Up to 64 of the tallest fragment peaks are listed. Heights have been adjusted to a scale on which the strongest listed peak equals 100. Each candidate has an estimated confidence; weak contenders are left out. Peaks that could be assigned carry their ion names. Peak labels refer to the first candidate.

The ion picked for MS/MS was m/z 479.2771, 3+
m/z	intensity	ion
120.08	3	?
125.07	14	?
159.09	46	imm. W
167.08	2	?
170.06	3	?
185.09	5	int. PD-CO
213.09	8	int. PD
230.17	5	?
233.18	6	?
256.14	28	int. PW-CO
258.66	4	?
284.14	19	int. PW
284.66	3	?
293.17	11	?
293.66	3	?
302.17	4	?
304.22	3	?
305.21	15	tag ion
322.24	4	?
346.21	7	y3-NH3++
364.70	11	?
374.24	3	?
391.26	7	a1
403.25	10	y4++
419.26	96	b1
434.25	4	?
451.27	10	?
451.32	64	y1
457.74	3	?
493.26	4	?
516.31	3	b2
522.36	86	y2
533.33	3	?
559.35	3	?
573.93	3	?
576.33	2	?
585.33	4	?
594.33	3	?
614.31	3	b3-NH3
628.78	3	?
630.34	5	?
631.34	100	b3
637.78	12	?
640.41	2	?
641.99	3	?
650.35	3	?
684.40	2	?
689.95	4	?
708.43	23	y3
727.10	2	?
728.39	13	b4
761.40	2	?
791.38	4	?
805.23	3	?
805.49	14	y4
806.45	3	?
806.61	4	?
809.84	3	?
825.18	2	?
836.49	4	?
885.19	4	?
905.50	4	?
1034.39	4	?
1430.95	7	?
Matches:
1. (tmtpro)-NPDPWAK(tmtpro) (99%)
Modified residues: a TMTpro tag on the N-terminus and a TMTpro tag on K7
Mass error: -1.5 ppm
Share of listed intensity explained: 73%
Cleavages seen: 6 of 6
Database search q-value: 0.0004
Order not fixed by the main ion series: none

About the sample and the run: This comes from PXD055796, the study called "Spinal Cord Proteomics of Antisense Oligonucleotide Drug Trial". The biological source of the sample is Homo sapiens. Conditions of this sample: run type: fraction series; material: spinal cord tissue; extract: high-pH reversed-phase peptide fraction; fraction: 86. Proteolysis was carried out with trypsin. Note that the data were acquired on Orbitrap Astral with HCD fragmentation.